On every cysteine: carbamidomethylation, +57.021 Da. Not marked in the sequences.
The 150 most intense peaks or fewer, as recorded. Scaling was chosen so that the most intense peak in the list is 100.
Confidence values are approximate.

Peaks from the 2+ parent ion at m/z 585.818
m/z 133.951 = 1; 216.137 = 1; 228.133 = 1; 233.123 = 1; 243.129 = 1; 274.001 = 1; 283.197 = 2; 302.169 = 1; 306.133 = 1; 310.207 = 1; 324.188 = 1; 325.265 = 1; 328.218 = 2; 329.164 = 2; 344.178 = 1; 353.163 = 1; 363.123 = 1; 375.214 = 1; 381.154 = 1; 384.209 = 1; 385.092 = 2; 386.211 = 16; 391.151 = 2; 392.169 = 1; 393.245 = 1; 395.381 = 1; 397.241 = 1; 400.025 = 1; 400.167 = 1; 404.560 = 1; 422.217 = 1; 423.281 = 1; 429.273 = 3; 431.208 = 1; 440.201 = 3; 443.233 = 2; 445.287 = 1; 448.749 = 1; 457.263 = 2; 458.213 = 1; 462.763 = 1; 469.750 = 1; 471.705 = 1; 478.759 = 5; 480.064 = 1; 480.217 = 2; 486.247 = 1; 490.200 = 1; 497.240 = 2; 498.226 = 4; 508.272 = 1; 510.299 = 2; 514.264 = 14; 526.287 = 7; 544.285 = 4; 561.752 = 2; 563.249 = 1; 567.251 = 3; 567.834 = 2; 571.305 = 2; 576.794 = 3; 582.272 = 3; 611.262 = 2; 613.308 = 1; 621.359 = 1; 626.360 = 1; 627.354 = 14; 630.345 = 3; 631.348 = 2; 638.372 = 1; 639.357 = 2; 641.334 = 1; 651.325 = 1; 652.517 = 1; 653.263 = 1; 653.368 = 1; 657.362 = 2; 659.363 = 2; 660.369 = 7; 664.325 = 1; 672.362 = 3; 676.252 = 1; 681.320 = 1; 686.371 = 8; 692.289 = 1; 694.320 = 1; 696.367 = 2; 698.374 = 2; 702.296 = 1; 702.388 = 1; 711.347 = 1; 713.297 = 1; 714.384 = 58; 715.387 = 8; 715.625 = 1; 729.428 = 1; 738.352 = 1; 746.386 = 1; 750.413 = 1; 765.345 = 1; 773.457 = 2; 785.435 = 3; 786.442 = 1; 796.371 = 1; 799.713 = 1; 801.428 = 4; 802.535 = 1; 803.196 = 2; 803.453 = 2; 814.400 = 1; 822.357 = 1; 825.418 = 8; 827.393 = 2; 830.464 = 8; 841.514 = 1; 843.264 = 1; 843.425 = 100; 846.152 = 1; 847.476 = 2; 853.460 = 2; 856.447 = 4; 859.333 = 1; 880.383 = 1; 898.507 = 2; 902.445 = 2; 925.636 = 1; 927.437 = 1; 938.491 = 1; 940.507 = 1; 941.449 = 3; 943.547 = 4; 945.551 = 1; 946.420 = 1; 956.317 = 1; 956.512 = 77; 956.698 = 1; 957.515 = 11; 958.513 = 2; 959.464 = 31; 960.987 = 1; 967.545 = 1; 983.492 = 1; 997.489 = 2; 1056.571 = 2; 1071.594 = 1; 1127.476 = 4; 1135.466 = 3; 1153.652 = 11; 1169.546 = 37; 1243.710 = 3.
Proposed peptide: TLIESLQPNR
Reliability: 0.99
Modified residues: none
Chemical formula: C50H87N15O17
Explained intensity: 54%
Cleavages seen: 6 of 9
Protein: RCC1-like domain-containing protein (PDIGIT_LOCUS13527, A0A9W4UQA8)
Protein's organism: Periconia digitata
Stretches of unproven order: T1-L2, P8-R10
Interpreted peaks:
b3-18: 310.207
b3: 328.218
y3: 386.211
y7^2: 422.217
b4: 457.263
y8-18^2: 469.750
y8^2: 478.759
y4-17: 497.240
y4: 514.264
b5-18: 526.287
y5: 627.354
y6-18: 696.367
y6: 714.384
y6+i: 715.387
b7: 785.435
b7+i: 786.442
y7-18: 825.418
y7: 843.425
y8-18: 938.491
y8: 956.512
y8+i: 957.515
y8+2i: 958.513

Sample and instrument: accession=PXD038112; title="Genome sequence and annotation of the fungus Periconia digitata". Species sampled: Periconia digitata. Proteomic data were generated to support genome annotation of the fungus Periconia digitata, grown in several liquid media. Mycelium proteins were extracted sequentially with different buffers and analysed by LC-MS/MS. Experimental condition: strain: Y3 (CNCM I-4278); material: mycelium. Cleavage enzyme: trypsin. Which instrument? timsTOF Pro.